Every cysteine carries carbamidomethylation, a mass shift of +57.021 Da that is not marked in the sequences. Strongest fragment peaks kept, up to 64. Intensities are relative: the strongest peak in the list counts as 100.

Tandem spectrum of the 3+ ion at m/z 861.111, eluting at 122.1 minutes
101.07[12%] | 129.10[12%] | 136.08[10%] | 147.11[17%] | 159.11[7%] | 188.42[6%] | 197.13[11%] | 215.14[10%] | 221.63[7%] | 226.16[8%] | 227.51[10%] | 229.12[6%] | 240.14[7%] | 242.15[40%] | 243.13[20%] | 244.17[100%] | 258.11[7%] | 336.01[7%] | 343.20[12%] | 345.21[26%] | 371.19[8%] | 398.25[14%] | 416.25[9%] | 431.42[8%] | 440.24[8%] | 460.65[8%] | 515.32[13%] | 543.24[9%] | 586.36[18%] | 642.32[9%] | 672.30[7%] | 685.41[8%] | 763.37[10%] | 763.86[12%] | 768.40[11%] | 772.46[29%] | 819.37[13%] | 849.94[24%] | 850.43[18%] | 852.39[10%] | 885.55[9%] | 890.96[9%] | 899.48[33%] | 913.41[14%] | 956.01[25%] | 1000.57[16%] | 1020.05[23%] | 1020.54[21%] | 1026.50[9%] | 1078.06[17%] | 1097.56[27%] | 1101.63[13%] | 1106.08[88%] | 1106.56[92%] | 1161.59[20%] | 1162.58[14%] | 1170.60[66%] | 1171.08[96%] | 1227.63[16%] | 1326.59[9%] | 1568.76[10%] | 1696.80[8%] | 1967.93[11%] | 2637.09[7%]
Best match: GAIEGDQIVYRDYTDISVAVATPK (confidence 0.99)
Modifications: none | Molecular formula: C114H181N29O39 | Theoretical neutral mass: 2580.3071 Da | Backbone bonds with an ion: 18 of 23 | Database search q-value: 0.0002 | Protein match: Dihydrolipoyllysine-residue succinyltransferase component of 2-oxoglutarate dehydrogenase complex, mitochondrial (KGD2, P19262) | Position in protein: 313-336 | Taxon: Saccharomyces cerevisiae | Measured neutral mass: 2580.311 Da | Specificity: one end was not made by the enzyme | Order not shown by the fragments: G1-I3, G5-D6, R11-Y13
Peak annotations: a2 101.07; y1-18 129.10; immonium Y 136.08; y1 147.11; internal-IE-28 215.14; y2-18 226.16; internal-DI 229.12; b3 242.15; internal-IE 243.13; y2 244.17; a4 343.20; y3 345.21; b4 371.19; y4-18 398.25; y4 416.25; y5 515.32; b6 543.24; y6 586.36; y7 685.41; y14^2+ 768.40; y8 772.46; y15^2+ 849.94; y9 885.55; y16-17^2+ 890.96; y16^2+ 899.48; y17^2+ 956.01; y10 1000.57; y18^2+ 1020.05; y20-17^2+ 1097.56; y11 1101.63; y20^2+ 1106.08; y21-18^2+ 1161.59; y21^2+ 1170.60; b15 1696.80

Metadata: The sample comes from Saccharomyces cerevisiae. The sample: material: mitochondria. Protein digestion was performed with trypsin. The mass spectrometer was Orbitrap Exploris 480.